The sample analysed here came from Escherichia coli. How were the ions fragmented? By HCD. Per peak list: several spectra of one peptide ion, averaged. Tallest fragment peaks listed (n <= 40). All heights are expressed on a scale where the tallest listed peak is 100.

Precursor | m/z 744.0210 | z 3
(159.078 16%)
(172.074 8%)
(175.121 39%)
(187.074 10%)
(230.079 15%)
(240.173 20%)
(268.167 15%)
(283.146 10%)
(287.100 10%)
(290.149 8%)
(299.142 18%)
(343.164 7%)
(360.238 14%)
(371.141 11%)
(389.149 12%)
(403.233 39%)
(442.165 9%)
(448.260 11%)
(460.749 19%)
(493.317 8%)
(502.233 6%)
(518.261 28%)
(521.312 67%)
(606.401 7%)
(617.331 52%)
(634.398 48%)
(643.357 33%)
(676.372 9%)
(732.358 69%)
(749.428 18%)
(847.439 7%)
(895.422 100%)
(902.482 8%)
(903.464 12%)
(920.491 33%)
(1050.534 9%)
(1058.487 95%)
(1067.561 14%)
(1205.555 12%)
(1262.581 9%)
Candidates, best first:
1. M[Carbamidomethyl]AIGPVIDNGFYYDVDLDR (60%)
2. [Carbamidomethyl]-MAIGPVIDNGFYYDVDLDR (25%)
3. MAIGPVID[Carbamidomethyl]NGFYYDVDLDR (10%)
Localization is not certain.
Protein match: Threonine--tRNA ligase (thrS, P0A8M3); Residues: 92-110; Species: Escherichia coli
Peak labels under the best match: 172.074 [int(NG)]; 175.121 [y1]; 230.079 [int(DN)]; 268.167 [int(IGP)]; 287.100 [int(DNG)]; 290.149 [y2]; 343.164 [int(IDN)]; 403.233 [y3]; 442.165 [int(YYD)]; 518.261 [y4]; 617.331 [y5]; 732.358 [y6]; 895.422 [y7]; 1058.487 [y8]; 1205.555 [y9]; 1262.581 [y10]